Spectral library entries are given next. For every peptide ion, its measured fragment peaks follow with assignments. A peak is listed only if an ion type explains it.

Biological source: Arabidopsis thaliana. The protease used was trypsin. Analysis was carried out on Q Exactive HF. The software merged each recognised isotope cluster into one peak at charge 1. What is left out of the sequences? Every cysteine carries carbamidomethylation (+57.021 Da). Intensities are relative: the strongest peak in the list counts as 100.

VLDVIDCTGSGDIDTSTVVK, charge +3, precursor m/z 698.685
  147.11(26) [y1]
  173.13(29) [y3(2+)]
  185.16(67) [a2]
  213.16(40) [b2]
  246.18(16) [y2]
  328.19(62) [b3]
  427.26(31) [b4]
  634.38(25) [y6]
  749.41(100) [y7]
  862.49(23) [y8]
  1034.54(29) [y10]
  1121.57(27) [y11]
  1178.59(30) [y12]
  1649.78(35) [y16-H2O]
Confidence in the match: 99%

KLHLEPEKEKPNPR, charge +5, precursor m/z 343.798
  136.59(6) [y2(2+)]
  175.12(12) [y1]
  181.61(5) [b3-NH3(2+)]
  199.11(4) [internal EP-CO]
  215.14(6) [internal LE-CO]
  223.15(4) [internal LH-CO]
  227.10(7) [internal EP]
  242.14(5) [y4(2+)]
  243.13(4) [internal LE]
  251.15(9) [internal LH]
  255.14(4) [y2-NH3]
  272.17(41) [y2]
  340.39(100) [p-NH3(5+)]
  340.59(77) [p-NH3(5+) 13C]
  340.79(30) [p-NH3(5+) 13C2]
  340.99(11) [p-NH3(5+) 13C3]
  361.70(7) [y6-H2O(2+)]
  362.22(11) [b3-NH3]
  370.71(8) [y6(2+)]
  426.24(2) [y7-NH3(2+)]
  446.24(4) [y11(3+)]
  483.27(38) [y4]
  490.27(2) [y8-H2O(2+)]
  490.77(2) [y8-NH3(2+)]
  493.28(4) [internal LHLE]
  604.35(30) [b5-NH3]
  611.36(4) [y5]
  701.40(16) [b6-NH3]
  740.40(4) [y6]
  851.47(11) [y7-NH3]
  868.50(14) [y7]
  997.54(4) [y8]
  1094.59(68) [y9]
  1205.62(17) [y10-H2O]
  1312.71(4) [b11-NH3]
  1473.78(23) [y12]
  1586.86(29) [y13]
Confidence in the match: 99%

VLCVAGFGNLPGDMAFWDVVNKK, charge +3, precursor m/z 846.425
  185.16(11) [a2]
  213.16(8) [b2]
  232.11(11) [internal CV-CO]
  243.14(2) [internal NK]
  260.11(8) [internal CV]
  270.11(3) [internal PGD]
  274.12(4) [internal LC]
  275.21(2) [y2]
  319.14(3) [internal FGN]
  331.14(7) [internal CVA]
  345.20(2) [a3]
  373.19(26) [b3]
  376.16(2) [internal GFGN]
  389.25(6) [y3]
  472.26(2) [b4]
  488.32(4) [y4]
  587.39(5) [y5]
  702.42(6) [y6]
  888.49(7) [y7]
  1035.56(7) [y8]
  1106.60(3) [y9]
  1237.64(5) [y10]
  1352.66(2) [y11]
  1409.69(3) [y12]
  1489.73(2) [y13-NH3]
  1506.74(100) [y13]
  1619.82(7) [y14]
  1790.89(11) [y16]
  1937.96(5) [y17]
  1977.94(3) [y18-NH3]
  1994.98(19) [y18]
  2048.98(2) [y19-NH3]
  2066.02(26) [y19]
  2165.09(6) [y20]
  2325.12(5) [y21]
Confidence in the match: 99%

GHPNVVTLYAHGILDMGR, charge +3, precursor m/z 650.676
  136.08(18) [immonium Y]
  167.09(35) [a2]
  173.13(6) [internal VT-CO]
  175.12(10) [y1]
  195.09(100) [b2]
  201.12(5) [internal VT]
  212.10(22) [internal PN]
  215.14(5) [internal TL]
  311.17(35) [internal PNV]
  363.18(27) [y3]
  410.24(11) [internal PNVV]
  586.31(8) [b6-H2O]
  591.30(10) [y5]
  704.38(9) [y6]
  761.40(37) [y7]
  818.45(5) [b8]
  829.94(6) [y15(2+)]
  898.45(49) [y8]
  969.49(33) [y9]
  1052.55(10) [b10]
  1132.56(31) [y10]
  1245.64(10) [y11]
  1346.69(43) [y12]
  1445.76(24) [y13]
  1544.83(16) [y14]
  1755.92(88) [y16]
Confidence in the match: 90%